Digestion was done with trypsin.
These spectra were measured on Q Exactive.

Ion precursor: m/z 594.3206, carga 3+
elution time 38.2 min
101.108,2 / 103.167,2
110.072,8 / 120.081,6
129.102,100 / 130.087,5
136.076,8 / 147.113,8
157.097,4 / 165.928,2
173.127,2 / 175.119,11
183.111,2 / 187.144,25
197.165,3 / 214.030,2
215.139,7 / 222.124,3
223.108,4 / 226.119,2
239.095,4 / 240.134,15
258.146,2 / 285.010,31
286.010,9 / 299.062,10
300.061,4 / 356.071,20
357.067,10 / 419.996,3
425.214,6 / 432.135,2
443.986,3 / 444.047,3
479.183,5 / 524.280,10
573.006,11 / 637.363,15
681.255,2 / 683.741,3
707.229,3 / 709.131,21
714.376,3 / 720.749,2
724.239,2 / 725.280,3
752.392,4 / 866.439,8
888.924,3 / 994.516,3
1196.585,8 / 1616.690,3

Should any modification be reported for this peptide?
No.

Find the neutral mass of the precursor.
1779.940 Da, i.e. (m/z − 1.00728) × 3.

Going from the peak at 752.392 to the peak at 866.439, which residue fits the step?
A gap of 114.047 fits asparagine (N), residue mass 114.043.

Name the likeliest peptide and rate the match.
EKITISDKNDLVSYR
Match probability: 99%
Other candidates: nothing close

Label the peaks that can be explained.
* 101.11 = immonium K
* 136.08 = immonium Y
* 175.12 = y1
* 240.13 = b2-H2O
* 258.15 = b2
* 425.21 = y3
* 524.28 = y4
* 637.36 = y5
* 752.39 = y6
* 866.44 = y7
* 994.52 = y8
* 1196.59 = y10